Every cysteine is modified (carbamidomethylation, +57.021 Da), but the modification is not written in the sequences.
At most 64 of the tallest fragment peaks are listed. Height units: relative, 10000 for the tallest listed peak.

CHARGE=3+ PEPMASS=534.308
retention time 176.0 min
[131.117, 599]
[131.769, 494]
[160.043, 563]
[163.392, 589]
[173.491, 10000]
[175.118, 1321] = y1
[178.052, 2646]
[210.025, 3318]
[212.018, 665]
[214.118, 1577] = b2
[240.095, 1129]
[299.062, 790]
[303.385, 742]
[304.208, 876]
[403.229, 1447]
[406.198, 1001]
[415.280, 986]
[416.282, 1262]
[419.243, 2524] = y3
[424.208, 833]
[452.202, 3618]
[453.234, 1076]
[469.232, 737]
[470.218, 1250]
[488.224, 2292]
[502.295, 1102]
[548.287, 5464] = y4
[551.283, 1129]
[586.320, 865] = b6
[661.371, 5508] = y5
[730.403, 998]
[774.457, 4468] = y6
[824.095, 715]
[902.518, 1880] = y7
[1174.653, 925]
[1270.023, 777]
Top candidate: VNLTGTIQLLEIMR (confident, 99%)
PTMs: none
Monoisotopic mass: 1599.9018 Da
Backbone bonds with an ion: 8 of 13
Source protein: UDP-glucose 4-epimerase (Gale, Q8R059)
Protein positions: 106-119

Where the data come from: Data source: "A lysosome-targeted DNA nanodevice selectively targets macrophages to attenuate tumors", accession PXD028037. This one is from Mus musculus. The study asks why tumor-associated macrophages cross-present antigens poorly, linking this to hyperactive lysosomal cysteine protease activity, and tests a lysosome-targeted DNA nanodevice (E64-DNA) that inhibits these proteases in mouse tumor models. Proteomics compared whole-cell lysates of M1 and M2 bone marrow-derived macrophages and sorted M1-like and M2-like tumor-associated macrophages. Protease: trypsin. Instrument used: Orbitrap Fusion Lumos. Fragmentation used: HCD.